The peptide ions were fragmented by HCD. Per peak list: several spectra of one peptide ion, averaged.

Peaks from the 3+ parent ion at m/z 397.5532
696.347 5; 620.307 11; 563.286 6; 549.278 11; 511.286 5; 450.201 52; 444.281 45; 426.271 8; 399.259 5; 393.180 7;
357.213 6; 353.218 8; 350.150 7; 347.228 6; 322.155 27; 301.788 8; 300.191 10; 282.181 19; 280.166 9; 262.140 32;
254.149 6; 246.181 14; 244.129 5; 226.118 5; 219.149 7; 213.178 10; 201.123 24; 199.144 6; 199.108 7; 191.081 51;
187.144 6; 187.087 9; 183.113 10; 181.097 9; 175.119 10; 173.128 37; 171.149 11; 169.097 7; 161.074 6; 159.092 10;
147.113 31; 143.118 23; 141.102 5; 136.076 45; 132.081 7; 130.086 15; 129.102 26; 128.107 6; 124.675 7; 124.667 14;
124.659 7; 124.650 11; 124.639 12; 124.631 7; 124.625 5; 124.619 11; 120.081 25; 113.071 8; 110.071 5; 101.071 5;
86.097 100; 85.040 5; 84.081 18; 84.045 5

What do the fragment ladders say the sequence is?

The neutral mass of the precursor (m/z 397.5532, 3+) is 1189.638 Da.

The y series is read from the C-terminus and starts from water plus a proton (19.018):
y1 147.113: +128.095 = K
y2 262.140: +115.027 = D
y3 393.180: +131.040 = M
y4 450.201: +57.021 = G
y5 563.286: +113.085 = L/I
y6 620.307: +57.021 = G
Gap from the last y ion to MH+: 570.34 = a stretch of undetermined residues

b ions read from the N-terminal end; the starting point is a proton (1.007):
b2 201.123: +200.116 = a gap that fits L/I + S, or T + V (order open)
b3 300.191: +99.068 = V
b4 399.259: +99.068 = V

Given the precursor mass, the b ion at 399.259 and the y ion at 620.307 break bonds that are 172.09 apart: a gap that fits A + T (order open)

From these steps alone: [200.116]VV[172.09]GLGMDK. Any L could be I.

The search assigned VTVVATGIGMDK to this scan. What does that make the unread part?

VT accounts for the 200.116 gap (calc. 200.116).
AT accounts for the 172.09 gap (calc. 172.085).
Its calculated mass is 1189.638 Da, and the precursor gives 1189.638.

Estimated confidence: 0.99
Annotation: 86.097 = Imm-L/I | 450.201 = y4 | 173.128 = a2 | 262.140 = y2 | 147.113 = y1 | 129.102 = y1-H2O | 201.123 = b2 | 282.181 = b3-H2O | 84.081 = Imm-K-NH3 | 130.086 = y1-NH3 | 620.307 = y6 | 300.191 = b3 | 183.113 = b2-H2O | 393.180 = y3 | 563.286 = y5 | 399.259 = b4 | 244.129 = y2-H2O